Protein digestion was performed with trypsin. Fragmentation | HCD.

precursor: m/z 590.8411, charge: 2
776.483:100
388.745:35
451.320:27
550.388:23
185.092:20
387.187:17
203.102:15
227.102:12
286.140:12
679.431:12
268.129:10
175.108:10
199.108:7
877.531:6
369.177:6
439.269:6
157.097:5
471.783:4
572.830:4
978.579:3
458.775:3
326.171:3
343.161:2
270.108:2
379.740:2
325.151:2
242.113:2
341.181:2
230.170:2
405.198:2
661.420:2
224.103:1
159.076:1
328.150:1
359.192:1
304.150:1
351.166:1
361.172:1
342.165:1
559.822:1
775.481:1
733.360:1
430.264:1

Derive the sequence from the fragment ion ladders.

For precursor m/z 590.8411 and charge 2+: neutral mass 1179.668 Da.

y ladder, starting at 19.018 for water plus a proton, read from the C-terminus:
y1 451.320: +432.302 = K(+304.21)
y2 550.388: +99.068 = V
y3 679.431: +129.043 = E
y4 776.483: +97.052 = P
y5 877.531: +101.048 = T
y6 978.579: +101.048 = T
MH+ minus the last y ion: 202.10 = a mass that would fit A + M, or T + T

The b ladder begins at 1.007 (a proton) and is read from the N-terminus:
b2 203.102: +202.095 = a mass that would fit A + M, or T + T
b3 304.150: +101.048 = T
b4 405.198: +101.048 = T

Together the steps give <gap 202.095>TTPEVK(tmtpro), with each open stretch written as its mass.

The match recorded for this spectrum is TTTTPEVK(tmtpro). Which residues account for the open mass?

202.095: TT, 202.095 by calculation
Calculated mass 1179.667 Da; observed 1179.668 Da.

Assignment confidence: confident, 99%
Marked peaks: {"175.11": "a2", "185.09": "b2-H2O", "199.11": "internal TP", "203.10": "b2", "227.10": "internal PE", "286.14": "b3-H2O", "304.15": "b3", "326.17": "internal PEV", "328.15": "internal TPE", "379.74": "y4-H2O(2+)", "387.19": "b4-H2O", "388.75": "y4(2+)", "405.20": "b4", "430.26": "y5-H2O(2+)", "439.27": "y5(2+)", "451.32": "y1", "550.39": "y2", "661.42": "y3-H2O", "679.43": "y3", "776.48": "y4", "877.53": "y5", "978.58": "y6"}